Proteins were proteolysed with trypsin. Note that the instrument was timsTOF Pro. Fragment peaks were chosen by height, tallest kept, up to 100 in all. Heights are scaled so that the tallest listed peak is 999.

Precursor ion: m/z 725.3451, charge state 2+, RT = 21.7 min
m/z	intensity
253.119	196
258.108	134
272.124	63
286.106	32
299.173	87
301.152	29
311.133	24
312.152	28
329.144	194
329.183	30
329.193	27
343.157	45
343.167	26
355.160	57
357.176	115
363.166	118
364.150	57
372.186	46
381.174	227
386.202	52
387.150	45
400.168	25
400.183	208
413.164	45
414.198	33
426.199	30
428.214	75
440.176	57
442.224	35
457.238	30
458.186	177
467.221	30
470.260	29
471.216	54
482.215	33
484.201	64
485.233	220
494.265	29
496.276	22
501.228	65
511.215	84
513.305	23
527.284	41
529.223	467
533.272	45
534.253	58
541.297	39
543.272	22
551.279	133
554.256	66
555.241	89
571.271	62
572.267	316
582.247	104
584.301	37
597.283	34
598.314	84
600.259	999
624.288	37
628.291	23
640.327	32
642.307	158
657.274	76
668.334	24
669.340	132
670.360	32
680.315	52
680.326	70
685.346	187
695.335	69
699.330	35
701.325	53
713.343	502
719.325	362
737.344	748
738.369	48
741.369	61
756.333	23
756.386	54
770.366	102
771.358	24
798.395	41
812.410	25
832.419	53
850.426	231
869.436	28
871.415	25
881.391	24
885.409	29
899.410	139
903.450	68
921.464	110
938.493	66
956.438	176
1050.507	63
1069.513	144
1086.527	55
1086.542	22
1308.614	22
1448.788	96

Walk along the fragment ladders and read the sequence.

The neutral mass of the precursor (m/z 725.3451, 2+) is 1448.676 Da.

y-ion series, C-terminus onward, starting at 19.018 (water plus a proton):
y2 253.119: +234.101 = tentatively A + Y, or F + S, or H + P, order unknown
y3 381.174: +128.055 = Q
y4 494.265: +113.091 = L/I
y5 551.279: +57.014 = G
y6 680.326: +129.047 = E
y7 737.344: +57.018 = G
y8 850.426: +113.082 = L/I
y9 921.464: +71.038 = A
y10 1050.507: +129.043 = E
End of the y ladder to MH+: 399.18 = an unassigned stretch

b series from the N-terminal end, starting value H+ (1.007):
b? 258.108: +257.101 = tentatively A + W, or C(+57.02) + P, or E + Q, order unknown
b? 329.144: +71.036 = A
b? 400.183: +71.039 = A
b? 529.223: +129.040 = E
b? 600.259: +71.036 = A
b? 713.343: +113.084 = L/I
b? 770.366: +57.023 = G
b? 899.410: +129.044 = E
b? 956.438: +57.028 = G
b? 1069.513: +113.075 = L/I
MH+ - H2O - last b ion: 362.16 = an unassigned stretch

So far the sequence reads <gap 257.101>AAEALGEGLQ<gap 234.101>, with masses in place of the unread parts. Any L could be I.

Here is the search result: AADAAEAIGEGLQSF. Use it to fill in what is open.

- AAD: calculated 257.101, observed 257.101
- SF: calculated 234.100, observed 234.101
The whole peptide comes to 1448.678 Da, against 1448.676 measured.

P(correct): 0.99
Labelled peaks: y2+ at 253.119; y3+ at 381.174; y4+ at 494.265; y5+ at 551.279; y6+ at 680.326; y7+ at 737.344; y8+ at 850.426; y9+ at 921.464; y10+ at 1050.507; b3+ at 258.108; b4+ at 329.144; b5+ at 400.183; b6+ at 529.223; b7+ at 600.259; b8+ at 713.343; b9+ at 770.366; b10+ at 899.410; b11+ at 956.438; b12+ at 1069.513; y3-H2O+ at 363.166; y3-NH3+ at 364.150; y5-H2O+ at 533.272; y5-NH3+ at 534.253; y7-H2O+ at 719.325; y8-H2O+ at 832.419; y9-H2O+ at 903.450; b4-H2O+ at 311.133; b6-H2O+ at 511.215; b7-H2O+ at 582.247; b8-H2O+ at 695.335; b10-H2O+ at 881.391; a4+ at 301.152; a5+ at 372.186; a6+ at 501.228; a7+ at 572.267; a8+ at 685.346; a10+ at 871.415; internal AAE at 272.124; internal GLQ at 299.173; internal LQS at 329.183; internal IGEG at 357.176; internal GLQS at 386.202; internal DAAE at 387.150; internal EGLQ at 428.214